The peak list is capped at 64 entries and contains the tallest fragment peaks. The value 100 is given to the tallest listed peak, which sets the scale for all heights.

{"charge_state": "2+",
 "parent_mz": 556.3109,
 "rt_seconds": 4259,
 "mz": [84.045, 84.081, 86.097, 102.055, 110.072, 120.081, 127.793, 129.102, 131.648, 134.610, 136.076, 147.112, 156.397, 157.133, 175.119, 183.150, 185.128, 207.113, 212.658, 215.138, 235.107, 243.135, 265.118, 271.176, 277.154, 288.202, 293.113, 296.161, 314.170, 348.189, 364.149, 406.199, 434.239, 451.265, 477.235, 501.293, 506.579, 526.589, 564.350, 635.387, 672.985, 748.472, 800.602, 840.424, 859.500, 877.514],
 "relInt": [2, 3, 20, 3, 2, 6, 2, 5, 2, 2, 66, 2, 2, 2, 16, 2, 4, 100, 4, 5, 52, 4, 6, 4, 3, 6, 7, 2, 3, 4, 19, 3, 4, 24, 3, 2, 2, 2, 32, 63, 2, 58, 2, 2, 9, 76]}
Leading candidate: AYELALYLR
Probability: 0.99
Alternative assignments: none in contention
Modifications: none; Calculated monoisotopic mass: 1110.6073 Da; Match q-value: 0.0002; Precursor neutral mass: 1110.607 Da; Residues the ladder does not order: A1-Y2
Peak labels: y1 (175.119), y2 (288.202), y3 (451.265), y4 (564.350), y5 (635.387), y6 (748.472), y7 (877.514), b2 (235.107), b3 (364.149), b4 (477.235), y2-17 (271.176), y3-17 (434.239), y7-18 (859.500), a2 (207.113), int LA-28 (157.133), int LA (185.128), int EL-28 (215.138), int EL (243.135), int YE-28 (265.118), int LY (277.154), int YE (293.113), int ELA-18 (296.161), int ELA (314.170), int ALY (348.189), int YEL (406.199), immonium E-18 (84.045), immonium L/I (86.097), immonium E (102.055), immonium Y (136.076)

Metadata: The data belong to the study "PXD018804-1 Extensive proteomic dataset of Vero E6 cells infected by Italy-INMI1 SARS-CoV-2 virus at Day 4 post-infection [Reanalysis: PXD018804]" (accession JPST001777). Experimental condition: organism: Chlorocebus sabaeus and SARS-CoV-2; strain: Vero E6 cells; virus isolate Italy-INMI1; material: cells; treatment: SARS-CoV-2 infection; dose: multiplicity of infection 0.01; time: 4 days post-infection. The digest was prepared with trypsin. Recorded on Q Exactive HF.